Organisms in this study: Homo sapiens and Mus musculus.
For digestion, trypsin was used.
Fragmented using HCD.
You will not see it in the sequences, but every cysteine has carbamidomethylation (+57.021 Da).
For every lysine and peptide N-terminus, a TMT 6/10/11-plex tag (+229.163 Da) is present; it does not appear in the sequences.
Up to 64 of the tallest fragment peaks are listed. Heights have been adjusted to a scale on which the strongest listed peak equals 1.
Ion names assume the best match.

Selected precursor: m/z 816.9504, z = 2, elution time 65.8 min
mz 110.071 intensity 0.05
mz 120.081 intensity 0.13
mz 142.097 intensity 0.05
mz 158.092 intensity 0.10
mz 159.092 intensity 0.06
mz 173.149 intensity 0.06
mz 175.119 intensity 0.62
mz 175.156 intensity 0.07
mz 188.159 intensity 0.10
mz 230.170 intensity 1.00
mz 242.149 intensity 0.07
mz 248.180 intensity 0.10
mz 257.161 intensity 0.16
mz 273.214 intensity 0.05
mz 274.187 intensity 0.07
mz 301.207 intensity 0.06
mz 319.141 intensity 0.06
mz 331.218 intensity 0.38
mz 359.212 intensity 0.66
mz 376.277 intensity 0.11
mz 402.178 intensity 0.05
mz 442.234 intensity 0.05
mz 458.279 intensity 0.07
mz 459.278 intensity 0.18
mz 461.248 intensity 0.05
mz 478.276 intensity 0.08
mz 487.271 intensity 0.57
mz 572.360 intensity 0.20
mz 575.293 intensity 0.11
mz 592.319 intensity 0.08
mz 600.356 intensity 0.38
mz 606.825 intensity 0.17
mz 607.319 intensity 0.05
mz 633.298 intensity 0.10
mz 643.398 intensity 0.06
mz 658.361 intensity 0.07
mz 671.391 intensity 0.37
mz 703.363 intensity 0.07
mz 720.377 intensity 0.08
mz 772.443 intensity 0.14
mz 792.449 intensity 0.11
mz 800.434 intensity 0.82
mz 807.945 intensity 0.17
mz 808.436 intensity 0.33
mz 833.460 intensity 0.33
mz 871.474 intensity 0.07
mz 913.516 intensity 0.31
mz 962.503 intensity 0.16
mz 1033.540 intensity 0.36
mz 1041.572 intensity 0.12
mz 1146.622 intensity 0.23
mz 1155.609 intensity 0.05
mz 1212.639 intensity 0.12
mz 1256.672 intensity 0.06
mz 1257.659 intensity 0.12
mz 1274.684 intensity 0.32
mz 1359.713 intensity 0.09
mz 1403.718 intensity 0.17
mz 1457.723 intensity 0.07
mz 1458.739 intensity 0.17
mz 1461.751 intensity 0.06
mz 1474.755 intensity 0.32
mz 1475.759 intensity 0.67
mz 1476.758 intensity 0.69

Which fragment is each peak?
y_1 +R	175.119
y_2 +V	274.187
y_4 +GF	478.276
y_5 +N	592.319
y_6 +Q	720.377
y_7 +L	833.460
y_8 +E	962.503
y_9 +A	1033.540
y_10 +L	1146.622
y_11 +Q	1274.684
b_1 +E	359.212
b_2 +Q	487.271
b_3 +L	600.356
b_4 +A	671.391
b_5 +E	800.434
b_6 +L	913.516
b_7 +Q	1041.572
b_8 +N	1155.609
b_9 +G	1212.639
b_10 +F	1359.713
y_1-NH3	158.092
y_2-NH3	257.161
y_4-NH3	461.248
y_5-NH3	575.293
y_11-H2O	1256.672
y_11-NH3	1257.659
a_1	331.218
a_2	459.278
a_3	572.360
a_4	643.398
a_5	772.443
prec-H2O(2+)	807.945
prec-NH3(2+)	808.436
internal QL	242.149
internal NGF	319.141
imm(F)	120.081
tag ion	230.170

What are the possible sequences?
EQLAELQNGFVR
Match confidence: 99%
Other possibilities: n/a

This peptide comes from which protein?
Golgin subfamily A member 2 (Golga2, Q921M4, Mus musculus), residues 547 to 558.

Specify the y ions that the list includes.
y1, y2, y4, y5, y6, y7, y8, y9, y10 and y11.